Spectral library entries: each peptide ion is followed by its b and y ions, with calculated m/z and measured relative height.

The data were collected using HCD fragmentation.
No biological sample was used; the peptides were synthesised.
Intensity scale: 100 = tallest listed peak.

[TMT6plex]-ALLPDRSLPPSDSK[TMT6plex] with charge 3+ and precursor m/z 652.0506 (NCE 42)
301.207 67 b1
376.276 26 y1
381.713 18 y5^2+
414.291 97 b2
430.240 36 y6^2+
448.282 35 b6^2+
463.308 83 y2
491.798 15 b7^2+
527.375 100 b3
548.340 7 b8^2+
578.335 16 y3
596.866 5 b9^2+
608.348 21 y9^2+
665.367 24 y4
714.388 10 y11^2+
739.455 24 b5
746.422 15 b12^2+
762.419 45 y5
770.930 3 y12^2+
827.472 5 y13^2+
859.472 56 y6
972.556 3 y7
1059.588 5 y8
1095.672 3 b8

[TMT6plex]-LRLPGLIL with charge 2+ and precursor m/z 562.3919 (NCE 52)
132.102 26 y1
245.186 22 y2
343.254 100 b1
355.250 22 b4^2+
383.760 89 b5^2+
440.303 11 b6^2+
499.355 67 b2
512.344 11 y5
612.439 11 b3
709.492 11 b4
766.514 52 b5
781.529 4 y7
879.598 7 b6

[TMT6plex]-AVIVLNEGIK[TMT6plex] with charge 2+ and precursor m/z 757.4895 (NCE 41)
301.207 86 b1
376.276 43 y1
400.276 100 b2
489.360 7 y2
513.360 73 b3
546.381 24 y3
612.428 39 b4
675.424 9 y4
725.512 12 b5
789.467 11 y5
839.555 5 b6
902.551 9 y6
968.598 3 b7
1001.619 5 y7
1025.619 3 b8
1114.703 3 y8

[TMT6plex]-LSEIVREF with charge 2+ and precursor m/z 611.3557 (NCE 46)
166.086 8 y1
295.129 1 y2
343.254 13 b1
430.286 16 b2
451.230 5 y3
464.295 3 b6^2+
550.298 6 y4
559.329 100 b3
663.382 9 y5
672.413 43 b4
771.481 10 b5
792.425 2 y6
879.457 10 y7

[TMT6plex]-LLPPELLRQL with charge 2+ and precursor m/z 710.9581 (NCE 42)
132.102 1 y1
260.160 3 y2
343.254 100 b1
416.262 5 y3
434.766 2 y7^2+
456.338 58 b2
483.293 1 y8^2+
529.346 4 y4
553.391 3 b3
581.381 2 b8^2+
642.430 8 y5
771.472 2 y6
779.486 11 b5
868.525 6 y7
892.570 3 b6
965.578 20 y8
1005.655 2 b7
1078.662 3 y9

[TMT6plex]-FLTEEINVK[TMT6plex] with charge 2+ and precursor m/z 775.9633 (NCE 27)
376.276 100 y1
377.239 93 b1
475.344 32 y2
490.323 78 b2
589.387 62 y3
591.370 34 b3
702.471 50 y4
720.413 42 b4
831.514 42 y5
849.456 60 b5
960.556 27 y6
962.540 27 b6
1061.604 48 y7
1076.583 19 b7
1174.688 32 y8
1175.651 37 b8

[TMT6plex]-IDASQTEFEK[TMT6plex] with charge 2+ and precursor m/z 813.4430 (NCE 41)
343.254 29 b1
376.276 48 y1
458.281 100 b2
505.318 18 y2
529.318 26 b3
616.350 23 b4
652.387 21 y3
744.409 24 b5
781.429 12 y4
845.457 12 b6
882.477 13 y5
974.499 17 b7
1097.568 4 y7
1121.568 5 b8
1168.605 7 y8
1250.610 5 b9
1283.632 3 y9

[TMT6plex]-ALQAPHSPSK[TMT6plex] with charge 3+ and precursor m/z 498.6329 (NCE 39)
280.684 7 y3^2+
301.207 10 b1
376.276 20 y1
392.729 2 y5^2+
414.291 19 b2
424.253 20 b6^2+
441.256 1 y6^2+
463.308 21 y2
467.769 10 b7^2+
542.350 65 b3
559.811 1 b9^2+
560.361 84 y3
613.387 100 b4
647.393 41 y4
710.440 5 b5
784.451 5 y5
847.499 2 b6
881.504 2 y6

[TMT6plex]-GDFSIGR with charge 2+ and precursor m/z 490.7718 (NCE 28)
175.119 45 y1
232.140 5 y2
287.192 3 b1
345.224 4 y3
402.219 97 b2
432.257 4 y4
549.287 12 b3
579.325 100 y5
636.319 47 b4
694.352 4 y6
749.403 36 b5
806.425 31 b6

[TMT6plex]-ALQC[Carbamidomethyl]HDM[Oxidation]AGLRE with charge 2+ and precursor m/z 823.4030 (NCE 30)
301.207 35 b1
414.291 28 b2
417.246 3 y3
474.267 8 y4
477.737 3 b6^2+
542.350 25 b3
545.304 12 y5
551.255 4 b7^2+
586.773 3 b8^2+
615.284 11 b9^2+
671.826 6 b10^2+
673.303 5 y11^2+
692.340 47 y6
702.381 13 b4
749.876 23 b11^2+
807.367 9 y7
839.440 15 b5
944.425 9 y8
954.466 100 b6
1101.502 3 b7
1104.456 11 y9
1229.560 3 b9
1232.515 9 y10
1345.599 10 y11

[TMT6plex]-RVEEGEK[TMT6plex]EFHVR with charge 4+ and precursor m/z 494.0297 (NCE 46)
175.119 100 y1
193.639 23 b1^2+
206.127 7 y3^2+
274.187 24 y2
279.661 2 y4^2+
307.695 17 b3^2+
372.216 9 b4^2+
386.271 9 b1
400.727 6 b5^2+
411.246 24 y3
429.587 8 b7^3+
465.248 19 b6^2+
472.601 40 b8^3+
485.340 1 b2
521.624 6 b9^3+
522.811 6 y6^2+
558.315 40 y4
567.310 2 b10^3+
600.333 3 b11^3+
614.382 4 b3
615.843 14 y8^2+
643.877 7 b7^2+
680.365 6 y9^2+
687.357 20 y5
708.398 21 b8^2+
743.425 7 b4
744.886 2 y10^2+
781.933 2 b9^2+
794.420 2 y11^2+
800.446 4 b5
929.489 19 b6
1230.679 3 y8

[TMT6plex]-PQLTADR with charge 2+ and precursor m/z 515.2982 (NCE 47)
175.119 100 y1
290.146 2 y2
361.183 2 y3
455.282 20 b2
462.231 5 y4
568.366 8 b3
575.315 20 y5
669.413 5 b4
703.373 2 y6

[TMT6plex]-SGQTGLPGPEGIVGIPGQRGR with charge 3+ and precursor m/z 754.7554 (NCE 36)
175.119 5 y1
232.140 5 y2
317.202 6 b1
335.691 21 y6^2+
374.224 3 b2
392.233 2 y7^2+
420.744 6 y8^2+
470.278 7 y9^2+
502.282 8 b3
526.820 2 y10^2+
555.331 24 y11^2+
573.322 1 y5
603.330 7 b4
660.351 45 b5
668.378 9 y13^2+
670.374 30 y6
696.889 3 y14^2+
745.415 74 y15^2+
773.435 100 b6
783.458 6 y7
801.957 2 y16^2+
830.468 6 y17^2+
840.480 16 y8
870.488 1 b7
880.992 6 y18^2+
927.510 17 b8
939.548 13 y9
945.021 1 y19^2+
973.532 8 y20^2+
1016.063 1 b19^2+
1044.574 7 b20^2+
1109.654 6 y11
1153.605 6 b10
1210.627 11 b11
1238.696 1 y12
1323.711 3 b12
1335.749 2 y13
1392.771 2 y14
1479.800 2 b14
1489.823 3 y15
1592.885 1 b15